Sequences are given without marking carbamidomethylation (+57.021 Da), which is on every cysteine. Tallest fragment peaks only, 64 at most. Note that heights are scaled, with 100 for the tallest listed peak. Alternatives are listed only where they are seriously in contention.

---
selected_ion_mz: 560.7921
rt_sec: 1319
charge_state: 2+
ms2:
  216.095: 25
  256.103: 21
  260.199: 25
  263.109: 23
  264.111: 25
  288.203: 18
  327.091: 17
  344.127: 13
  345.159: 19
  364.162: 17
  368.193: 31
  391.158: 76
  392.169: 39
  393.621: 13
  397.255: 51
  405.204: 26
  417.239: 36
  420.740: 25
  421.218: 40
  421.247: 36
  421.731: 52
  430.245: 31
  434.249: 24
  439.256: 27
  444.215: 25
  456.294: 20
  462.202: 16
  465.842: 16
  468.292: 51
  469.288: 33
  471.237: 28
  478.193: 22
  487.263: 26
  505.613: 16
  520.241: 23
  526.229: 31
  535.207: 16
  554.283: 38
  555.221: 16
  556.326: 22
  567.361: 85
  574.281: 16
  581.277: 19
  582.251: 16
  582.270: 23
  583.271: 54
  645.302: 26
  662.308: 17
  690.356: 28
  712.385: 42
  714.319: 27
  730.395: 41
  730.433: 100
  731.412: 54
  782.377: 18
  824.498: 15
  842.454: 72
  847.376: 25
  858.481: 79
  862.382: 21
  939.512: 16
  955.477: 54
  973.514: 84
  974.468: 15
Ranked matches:
#1 FDQYVAHLK (secure, 99%)
PTMs: none | Elemental formula: C53H77N13O14 | Matched intensity: 30% | Backbone bonds with an ion: 8 of 8 | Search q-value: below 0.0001 | Protein match: Cell division protein ZapA (BruAb1_1709, Q57BF6) | Location: 32-40 | Measured neutral mass: 1119.570 Da
Annotated peaks:
- y2, 260.199
- y3, 397.255
- y4, 468.292
- y5, 567.361
- y6, 730.433
- y7, 858.481
- y8, 973.514
- y8++, 487.263
- b3, 391.158
- b8, 974.468
- int. YVAH, 471.237

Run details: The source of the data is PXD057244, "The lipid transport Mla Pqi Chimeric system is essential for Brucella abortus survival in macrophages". Taxonomy: Brucella abortus. The sample: material: cell lysate; extract: Strep-tag affinity pull-down of MpcA (MagStrep XT beads). Digestion: trypsin. The mass spectrometer used for acquisition was timsTOF Pro.